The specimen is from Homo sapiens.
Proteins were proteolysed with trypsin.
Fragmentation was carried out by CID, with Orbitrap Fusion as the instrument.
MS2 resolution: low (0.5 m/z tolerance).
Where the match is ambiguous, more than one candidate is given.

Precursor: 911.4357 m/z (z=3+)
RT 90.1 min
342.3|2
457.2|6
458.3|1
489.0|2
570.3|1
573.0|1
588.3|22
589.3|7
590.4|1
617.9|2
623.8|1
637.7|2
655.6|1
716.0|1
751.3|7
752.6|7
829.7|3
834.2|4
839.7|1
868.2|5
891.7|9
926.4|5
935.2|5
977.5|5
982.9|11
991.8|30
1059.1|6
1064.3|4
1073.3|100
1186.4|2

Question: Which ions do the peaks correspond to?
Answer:
- y5, 588.3
- y6 +Y, 751.3
- b2 +(+229.16)-QV, 457.2
- b6(2+), 489.0
- b9(2+) +PAE, 637.7
- b11(2+) +TE, 752.6
- b12(2+) +Y, 834.2
- b13(2+) +D, 891.7
- b14(2+) +S, 935.2
- b15(2+) +L, 991.8
- b16(2+) +Y, 1073.3
- b19(3+) +PED, 829.7
- b15-H2O(2+) or b15-NH3(2+), 982.9
- b2 13C, 458.3
- y5 13C, 589.3

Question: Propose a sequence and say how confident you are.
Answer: (+229.16)-QVRPEHPAETEYDSLYPEDDL
Reliability: 99%